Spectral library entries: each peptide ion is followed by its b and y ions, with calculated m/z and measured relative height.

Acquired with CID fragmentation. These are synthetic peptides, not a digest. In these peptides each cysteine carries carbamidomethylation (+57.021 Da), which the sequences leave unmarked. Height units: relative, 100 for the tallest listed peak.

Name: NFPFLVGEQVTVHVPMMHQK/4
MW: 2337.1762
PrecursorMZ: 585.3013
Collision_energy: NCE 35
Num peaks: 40
225.442 1 y(5)+++
262.119 100 b(2)
272.139 1 y(4)++
275.171 1 y(2)
337.659 1 y(5)++
359.171 7 b(3)
386.186 7 y(6)++
403.207 3 y(10)+++
412.230 2 y(3)
435.720 1 y(7)++
436.230 10 y(11)+++
504.249 7 y(8)++
506.240 5 b(4)
543.271 15 y(4)
553.784 9 y(9)++
573.961 88 y(15)+++
604.307 69 y(10)++
619.324 17 b(5)
653.842 75 y(11)++
660.678 40 y(17)+++
674.311 1 y(5)
693.029 13 y(18)+++
718.392 78 b(6)
734.883 4 b(13)++
771.364 20 y(6)
775.414 4 b(7)
782.392 13 y(13)++
784.417 4 b(14)++
810.903 95 y(14)++
860.437 19 y(15)++
870.432 5 y(7)
904.456 5 b(8)
963.984 1 b(17)++
990.513 5 y(17)++
1007.491 1 y(8)
1032.513 4 b(18)++
1032.515 4 b(9)
1131.583 1 b(10)
1207.607 1 y(10)
1434.734 1 y(12)

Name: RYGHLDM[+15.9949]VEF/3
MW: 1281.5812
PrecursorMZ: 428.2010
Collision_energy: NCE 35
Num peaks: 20
160.589 1 b(2)++
166.086 13 y(1)
189.100 1 b(3)++
295.129 1 y(2)
314.172 1 b(5)++
320.172 1 b(2)
371.685 1 b(6)++
377.193 1 b(3)
394.197 1 y(3)
445.203 1 b(7)++
494.737 13 b(8)++
514.252 1 b(4)
541.233 1 y(4)
559.258 100 b(9)++
627.336 1 b(5)
656.260 1 y(5)
742.363 1 b(6)
769.344 1 y(6)
889.398 1 b(7)
988.467 1 b(8)

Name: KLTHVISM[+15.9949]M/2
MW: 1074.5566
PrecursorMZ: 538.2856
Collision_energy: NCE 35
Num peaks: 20
242.186 5 b(2)
290.184 1 b(5)++
297.094 22 y(2)
343.234 8 b(3)
346.726 1 b(6)++
367.172 1 y(6)++
384.126 68 y(3)
390.242 3 b(7)++
463.760 67 b(8)++
474.238 4 y(8)++
480.293 20 b(4)
497.210 54 y(4)
579.361 47 b(5)
596.278 12 y(5)
692.445 100 b(6)
733.337 17 y(6)
779.477 22 b(7)
834.385 12 y(7)
926.513 10 b(8)
947.469 9 y(8)

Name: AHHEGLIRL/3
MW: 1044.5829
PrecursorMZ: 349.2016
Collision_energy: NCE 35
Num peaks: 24
132.102 4 y(1)
173.585 4 b(3)++
201.147 6 y(3)++
209.103 18 b(2)
238.106 14 b(4)++
257.689 9 y(4)++
266.617 37 b(5)++
286.200 2 y(5)++
288.203 49 y(2)
323.159 33 b(6)++
346.162 1 b(3)
379.701 3 b(7)++
401.287 100 y(3)
419.251 32 y(7)++
457.751 29 b(8)++
475.205 3 b(4)
487.780 37 y(8)++
514.371 21 y(4)
532.226 15 b(5)
571.393 23 y(5)
645.310 4 b(6)
700.435 3 y(6)
758.394 1 b(7)
837.494 1 y(7)

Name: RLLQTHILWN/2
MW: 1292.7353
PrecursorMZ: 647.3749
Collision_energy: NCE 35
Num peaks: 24
270.192 2 b(2)
319.140 15 y(2)
341.687 1 y(5)++
375.224 12 b(6)++
383.277 2 b(3)
392.211 1 y(6)++
431.767 39 b(7)++
432.224 39 y(3)
456.240 1 y(7)++
488.309 72 b(8)++
511.335 10 b(4)
545.308 17 y(4)
569.324 4 y(9)++
581.348 100 b(9)++
612.383 19 b(5)
682.367 3 y(5)
749.442 15 b(6)
783.415 4 y(6)
862.526 37 b(7)
911.473 1 y(7)
975.610 51 b(8)
1024.557 2 y(8)
1137.641 3 y(9)
1161.689 1 b(9)

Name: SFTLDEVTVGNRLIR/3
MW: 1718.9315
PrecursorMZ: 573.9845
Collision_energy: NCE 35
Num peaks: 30
175.119 1 y(1)
201.147 1 y(3)++
235.108 9 b(2)
279.198 1 y(4)++
288.203 1 y(2)
336.155 3 b(3)
336.219 3 y(5)++
364.730 1 y(6)++
401.287 11 y(3)
414.264 2 y(7)++
449.239 2 b(4)
464.788 3 y(8)++
514.322 13 y(9)++
557.388 4 y(4)
578.844 5 y(10)++
636.357 30 y(11)++
660.333 3 b(12)++
671.431 1 y(5)
692.899 20 y(12)++
693.309 20 b(6)
728.453 1 y(6)
743.423 100 y(13)++
773.417 2 b(14)++
816.957 2 y(14)++
827.521 1 y(7)
893.425 1 b(8)
928.569 1 y(8)
992.494 1 b(9)
1049.515 1 b(10)
1319.659 1 b(12)

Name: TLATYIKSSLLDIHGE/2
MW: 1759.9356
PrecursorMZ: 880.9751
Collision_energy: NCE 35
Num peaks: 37
286.176 3 b(3)
342.141 44 y(3)
387.224 5 b(4)
442.230 2 y(8)++
455.225 44 y(4)
483.269 2 b(9)++
549.793 4 y(10)++
550.287 32 b(5)
570.252 33 y(5)
596.353 13 b(11)++
606.335 3 y(11)++
653.866 9 b(12)++
663.371 23 b(6)
683.336 28 y(6)
687.867 11 y(12)++
710.408 6 b(13)++
738.391 33 y(13)++
773.909 36 y(14)++
778.938 70 b(14)++
791.466 57 b(7)
796.420 19 y(7)
807.448 35 b(15)++
830.451 6 y(15)++
883.452 1 y(8)
965.530 9 b(9)
970.484 80 y(9)
1078.614 16 b(10)
1098.579 72 y(10)
1191.698 35 b(11)
1211.663 60 y(11)
1306.725 100 b(12)
1374.726 22 y(12)
1419.809 85 b(13)
1475.774 8 y(13)
1546.811 7 y(14)
1613.890 1 b(15)
1659.895 1 y(15)

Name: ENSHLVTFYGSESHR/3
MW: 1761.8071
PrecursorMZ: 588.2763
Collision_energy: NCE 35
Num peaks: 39
175.119 3 y(1)
200.109 1 y(3)++
234.596 1 b(4)++
244.093 2 b(2)
264.630 1 y(4)++
291.138 1 b(5)++
308.146 11 y(5)++
312.178 9 y(2)
331.125 1 b(3)
336.657 21 y(6)++
391.196 1 b(7)++
399.210 22 y(3)
418.188 31 y(7)++
468.184 5 b(4)
491.723 10 y(8)++
528.253 20 y(4)
542.246 20 y(9)++
546.261 12 b(9)++
574.772 7 b(10)++
591.781 4 y(10)++
615.284 25 y(5)
648.323 16 y(11)++
672.306 100 y(6)
680.336 9 b(6)
682.810 2 b(12)++
716.852 11 y(12)++
726.326 2 b(13)++
760.368 22 y(13)++
781.384 9 b(7)
794.855 14 b(14)++
817.390 6 y(14)++
835.369 28 y(7)
928.452 12 b(8)
982.438 3 y(8)
1083.485 1 y(9)
1091.516 4 b(9)
1148.537 1 b(10)
1235.569 1 b(11)
1364.612 1 b(12)

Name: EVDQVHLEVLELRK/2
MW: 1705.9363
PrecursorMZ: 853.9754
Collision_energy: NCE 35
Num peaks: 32
303.214 5 y(2)
344.145 3 b(3)
411.211 1 b(7)++
416.298 27 y(3)
472.204 9 b(4)
500.314 1 y(8)++
525.267 3 b(9)++
545.341 22 y(4)
568.843 10 y(9)++
571.272 9 b(5)
618.377 86 y(10)++
646.330 1 b(11)++
658.425 28 y(5)
682.406 51 y(11)++
702.872 1 b(12)++
708.331 24 b(6)
739.920 20 y(12)++
757.493 32 y(6)
780.923 83 b(13)++
821.415 30 b(7)
886.536 52 y(7)
950.458 20 b(8)
999.620 48 y(8)
1049.526 17 b(9)
1136.679 100 y(9)
1162.610 15 b(10)
1235.747 15 y(10)
1291.653 22 b(11)
1363.806 1 y(11)
1404.737 5 b(12)
1478.833 2 y(12)
1560.838 1 b(13)

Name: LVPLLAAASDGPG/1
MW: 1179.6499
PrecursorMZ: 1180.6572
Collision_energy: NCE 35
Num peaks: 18
345.140 1 y(4)
423.297 1 b(4)
432.173 1 y(5)
503.210 1 y(6)
536.381 3 b(5)
574.247 5 y(7)
607.418 8 b(6)
645.284 4 y(8)
678.455 21 b(7)
749.492 58 b(8)
758.368 4 y(9)
836.524 24 b(9)
871.452 1 y(10)
951.551 48 b(10)
968.505 63 y(11)
1008.572 100 b(11)
1067.573 1 y(12)
1105.625 7 b(12)

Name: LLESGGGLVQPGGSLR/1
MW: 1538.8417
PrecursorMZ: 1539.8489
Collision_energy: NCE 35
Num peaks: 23
432.257 1 y(4)
489.278 1 y(5)
500.271 1 b(5)
557.293 1 b(6)
586.331 10 y(6)
614.314 1 b(7)
714.389 3 y(7)
727.398 2 b(8)
813.458 3 y(8)
826.467 2 b(9)
926.542 3 y(9)
954.525 3 b(10)
983.563 5 y(10)
1040.585 6 y(11)
1051.578 1 b(11)
1097.606 10 y(12)
1108.600 1 b(12)
1165.621 1 b(13)
1184.638 100 y(13)
1252.653 1 b(14)
1313.681 7 y(14)
1365.737 2 b(15)
1426.765 3 y(15)